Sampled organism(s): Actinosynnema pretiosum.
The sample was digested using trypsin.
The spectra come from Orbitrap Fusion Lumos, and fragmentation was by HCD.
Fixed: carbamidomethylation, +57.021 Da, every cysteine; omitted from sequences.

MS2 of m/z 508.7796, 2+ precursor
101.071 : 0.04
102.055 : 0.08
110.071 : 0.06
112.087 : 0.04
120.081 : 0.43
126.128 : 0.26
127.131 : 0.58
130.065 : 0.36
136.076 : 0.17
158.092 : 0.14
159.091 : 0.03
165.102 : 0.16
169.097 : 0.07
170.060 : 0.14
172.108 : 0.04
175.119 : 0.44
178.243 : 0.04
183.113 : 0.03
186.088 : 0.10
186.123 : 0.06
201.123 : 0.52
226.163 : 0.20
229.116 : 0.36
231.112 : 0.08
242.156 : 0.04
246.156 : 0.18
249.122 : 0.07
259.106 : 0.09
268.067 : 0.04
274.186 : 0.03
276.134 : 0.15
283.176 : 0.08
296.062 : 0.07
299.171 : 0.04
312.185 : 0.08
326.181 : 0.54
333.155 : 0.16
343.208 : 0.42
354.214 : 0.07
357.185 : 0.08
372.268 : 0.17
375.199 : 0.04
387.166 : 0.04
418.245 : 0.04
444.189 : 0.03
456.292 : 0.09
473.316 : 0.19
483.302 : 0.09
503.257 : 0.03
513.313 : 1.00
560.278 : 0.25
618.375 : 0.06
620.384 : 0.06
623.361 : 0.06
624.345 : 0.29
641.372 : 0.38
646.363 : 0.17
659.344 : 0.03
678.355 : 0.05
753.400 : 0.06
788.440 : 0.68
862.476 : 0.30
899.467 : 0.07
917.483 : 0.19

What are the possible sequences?
VEFQGLPAR [0.99]

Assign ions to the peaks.
  101.07 Q immonium
  102.06 E immonium
  112.09 R-NH3 immonium
  120.08 F immonium
  158.09 y1-NH3+
  169.10 int(PA)
  175.12 y1+
  186.09 int(QG)
  201.12 a2+
  229.12 b2+
  246.16 y2+
  276.13 int(FQ)
  299.17 int(QGL)
  326.18 y3-NH3+
  333.16 int(FQG)
  343.21 y3+
  456.29 y4+
  513.31 y5+
  624.35 y6-NH3+
  641.37 y6+
  788.44 y7+
  899.47 y8-H2O+
  917.48 y8+

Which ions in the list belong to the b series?
b2.

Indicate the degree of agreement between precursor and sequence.
Theoretical m/z 508.7798; mass error -0.4 ppm.

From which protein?
Urocanate hydratase (hutU, A0AA45R2I7), residues 390 to 398.